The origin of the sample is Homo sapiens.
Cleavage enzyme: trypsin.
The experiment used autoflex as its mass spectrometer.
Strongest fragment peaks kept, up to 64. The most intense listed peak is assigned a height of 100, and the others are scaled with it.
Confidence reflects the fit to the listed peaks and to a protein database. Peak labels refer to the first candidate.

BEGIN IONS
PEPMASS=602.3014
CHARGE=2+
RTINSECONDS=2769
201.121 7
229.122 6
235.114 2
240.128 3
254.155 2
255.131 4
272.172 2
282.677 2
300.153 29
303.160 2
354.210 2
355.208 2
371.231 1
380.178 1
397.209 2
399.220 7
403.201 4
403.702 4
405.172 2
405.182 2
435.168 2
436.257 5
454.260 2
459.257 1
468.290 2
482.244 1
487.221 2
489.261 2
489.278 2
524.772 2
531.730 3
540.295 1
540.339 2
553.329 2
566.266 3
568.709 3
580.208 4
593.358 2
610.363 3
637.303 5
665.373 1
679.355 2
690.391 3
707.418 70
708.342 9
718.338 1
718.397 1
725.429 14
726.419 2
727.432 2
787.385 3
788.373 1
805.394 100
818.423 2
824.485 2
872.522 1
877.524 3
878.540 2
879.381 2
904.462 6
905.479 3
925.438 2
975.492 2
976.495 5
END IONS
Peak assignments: 272.17 (y_2); 566.27 (y_4); 637.30 (y_5); 708.34 (y_6); 805.39 (y_7); 403.20 (y_7++); 904.46 (y_8); 975.49 (y_9); 300.15 (b_3); 399.22 (b_4); 355.21 (y_3-H3PO4); 435.17 (y_3-H2O); 468.29 (y_4-H3PO4); 610.36 (y_6-H3PO4); 707.42 (y_7-H3PO4); 787.39 (y_7-H2O); 788.37 (y_7-NH3); 354.21 (y_7-H3PO4++); 877.52 (y_9-H3PO4); 201.12 (a_2); 371.23 (a_4)
Top hit: DLAVPAALT[Phospho]PR - very high, 99%
Theoretical neutral mass: 1202.6060 Da | Precursor mass error: -14.8 ppm | Matched intensity: 70% | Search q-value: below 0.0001 | From protein: Nuclear pore membrane glycoprotein 210 (NUP210, Q8TEM1) | Position in protein: 1836-1846 | Organism: Homo sapiens | Order not shown by the fragments: D1-L2, L8-T9, P10-R11